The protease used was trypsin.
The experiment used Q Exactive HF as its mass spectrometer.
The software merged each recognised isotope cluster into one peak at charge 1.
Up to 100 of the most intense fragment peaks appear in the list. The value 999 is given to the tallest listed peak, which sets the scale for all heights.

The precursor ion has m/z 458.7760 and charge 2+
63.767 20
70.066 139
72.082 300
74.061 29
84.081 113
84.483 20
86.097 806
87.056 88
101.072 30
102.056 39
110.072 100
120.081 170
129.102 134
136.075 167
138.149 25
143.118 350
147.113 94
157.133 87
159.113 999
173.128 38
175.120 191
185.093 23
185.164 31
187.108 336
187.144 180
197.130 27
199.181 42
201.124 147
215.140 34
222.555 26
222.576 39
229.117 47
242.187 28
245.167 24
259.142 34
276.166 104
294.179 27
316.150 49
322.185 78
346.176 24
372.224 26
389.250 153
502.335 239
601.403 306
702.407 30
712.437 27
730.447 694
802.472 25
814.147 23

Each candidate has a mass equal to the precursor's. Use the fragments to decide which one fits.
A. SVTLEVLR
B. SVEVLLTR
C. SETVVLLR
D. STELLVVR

It is B, SVEVLLTR. b and y ions matched: 3 for A, 8 for B, 1 for C and 1 for D.

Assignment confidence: almost certain, 99%
Peak identities:
  175.12 y1
  276.17 y2
  389.25 y3
  502.34 y4
  601.40 y5
  730.45 y6
  187.11 b2
  316.15 b3
  259.14 y2-NH3
  372.22 y3-NH3
  712.44 y6-H2O
  159.11 a2
  187.14 int LT-CO
  197.13 int LT-H2O
  201.12 int VE-CO
  215.14 int LT
  229.12 int VE
  72.08 imm(V)
  74.06 imm(T)
  86.10 imm(L/I)
  102.06 imm(E)